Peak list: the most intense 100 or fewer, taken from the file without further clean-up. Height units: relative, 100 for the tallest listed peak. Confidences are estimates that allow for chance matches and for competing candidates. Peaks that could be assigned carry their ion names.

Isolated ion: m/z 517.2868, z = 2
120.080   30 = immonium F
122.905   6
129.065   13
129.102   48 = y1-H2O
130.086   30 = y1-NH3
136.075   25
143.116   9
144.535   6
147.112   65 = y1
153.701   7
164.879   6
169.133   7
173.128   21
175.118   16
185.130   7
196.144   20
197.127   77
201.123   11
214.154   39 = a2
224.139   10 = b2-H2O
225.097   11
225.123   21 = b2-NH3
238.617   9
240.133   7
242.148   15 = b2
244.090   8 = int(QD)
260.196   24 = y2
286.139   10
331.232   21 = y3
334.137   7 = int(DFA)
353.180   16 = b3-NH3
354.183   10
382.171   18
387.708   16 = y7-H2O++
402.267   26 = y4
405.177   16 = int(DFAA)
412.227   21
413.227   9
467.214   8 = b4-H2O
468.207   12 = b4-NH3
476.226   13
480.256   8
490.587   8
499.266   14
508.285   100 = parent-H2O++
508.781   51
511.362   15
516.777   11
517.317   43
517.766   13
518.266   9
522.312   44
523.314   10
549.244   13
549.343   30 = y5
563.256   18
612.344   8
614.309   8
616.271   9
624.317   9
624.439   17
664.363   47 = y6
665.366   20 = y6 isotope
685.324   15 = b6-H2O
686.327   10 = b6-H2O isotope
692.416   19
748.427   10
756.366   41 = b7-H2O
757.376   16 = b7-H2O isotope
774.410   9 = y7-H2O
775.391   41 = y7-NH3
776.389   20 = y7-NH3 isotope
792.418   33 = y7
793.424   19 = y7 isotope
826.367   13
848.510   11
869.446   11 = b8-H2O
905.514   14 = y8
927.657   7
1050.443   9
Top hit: QLQDFAALK, probability 99%
Molecular formula: C47H76N12O14 | Monoisotopic mass: 1032.5604 Da | Bonds covered: 8 of 8 | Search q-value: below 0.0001 | Source protein: Myosin-3 (myo-3, P12844) | Residues: 1282-1290 | Precursor neutral mass: 1032.559 Da

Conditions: The biological material was derived from Caenorhabditis elegans. The sample: material: embryos; treatment: heat stress (26 °C); extract: GFP-Trap immunoprecipitation. Digestion enzyme: trypsin. Note that the data were acquired on Orbitrap Exploris 480 with HCD fragmentation.